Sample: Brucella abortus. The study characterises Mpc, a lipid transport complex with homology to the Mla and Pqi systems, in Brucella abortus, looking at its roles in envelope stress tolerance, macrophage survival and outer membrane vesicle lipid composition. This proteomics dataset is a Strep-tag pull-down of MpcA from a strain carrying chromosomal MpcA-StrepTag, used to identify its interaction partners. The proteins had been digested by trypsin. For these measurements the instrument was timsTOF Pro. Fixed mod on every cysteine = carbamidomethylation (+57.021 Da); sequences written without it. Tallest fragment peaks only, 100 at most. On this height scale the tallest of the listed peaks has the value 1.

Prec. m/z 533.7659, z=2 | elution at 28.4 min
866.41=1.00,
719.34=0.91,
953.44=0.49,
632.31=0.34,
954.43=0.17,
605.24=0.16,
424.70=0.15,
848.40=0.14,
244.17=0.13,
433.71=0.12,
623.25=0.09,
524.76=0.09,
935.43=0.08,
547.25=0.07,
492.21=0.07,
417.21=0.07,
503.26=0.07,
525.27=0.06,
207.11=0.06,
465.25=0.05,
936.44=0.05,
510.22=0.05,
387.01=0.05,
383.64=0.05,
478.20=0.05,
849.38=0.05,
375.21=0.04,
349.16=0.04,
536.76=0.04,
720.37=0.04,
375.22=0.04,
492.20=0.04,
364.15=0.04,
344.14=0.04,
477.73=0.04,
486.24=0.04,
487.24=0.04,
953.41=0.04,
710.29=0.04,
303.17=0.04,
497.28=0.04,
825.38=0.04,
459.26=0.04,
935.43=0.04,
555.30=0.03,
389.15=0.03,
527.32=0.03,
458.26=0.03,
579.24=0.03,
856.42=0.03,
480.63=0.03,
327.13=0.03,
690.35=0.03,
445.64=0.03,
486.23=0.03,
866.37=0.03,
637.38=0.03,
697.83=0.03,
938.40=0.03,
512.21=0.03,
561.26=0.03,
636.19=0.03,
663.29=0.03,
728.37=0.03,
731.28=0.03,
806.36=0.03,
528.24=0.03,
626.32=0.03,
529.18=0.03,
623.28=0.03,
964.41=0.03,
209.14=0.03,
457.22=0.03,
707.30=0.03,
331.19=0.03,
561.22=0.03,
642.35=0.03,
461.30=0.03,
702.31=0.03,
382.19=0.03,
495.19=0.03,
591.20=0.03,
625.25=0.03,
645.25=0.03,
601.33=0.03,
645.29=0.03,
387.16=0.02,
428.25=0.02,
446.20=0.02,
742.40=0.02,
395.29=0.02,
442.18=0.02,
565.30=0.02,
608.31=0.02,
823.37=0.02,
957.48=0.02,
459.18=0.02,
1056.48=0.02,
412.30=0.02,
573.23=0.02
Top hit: LSFSEQMPK - 99%
Mods: none | Molecular formula: C47H75N11O15S | Precursor mass error: +0.7 ppm | Explained intensity: 58% | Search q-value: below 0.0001 | Organism: Brucella abortus | Stretches of unproven order: P8-K9
Identified fragments: 866.41 (y7); 719.34 (y6); 953.44 (y8); 632.31 (y5); 424.70 (y7-H2O 2+); 848.40 (y7-H2O); 244.17 (y2); 433.71 (y7 2+); 524.76 (parent-H2O 2+); 935.43 (y8-H2O); 492.21 (internal FSEQ); 417.21 (b4-H2O); 503.26 (y4); 936.44 (y8-H2O 13C); 849.38 (y7-NH3); 375.21 (y3); 364.15 (internal FSE); 486.24 (y4-NH3); 389.15 (internal EQM); 702.31 (y6-NH3); 823.37 (b7)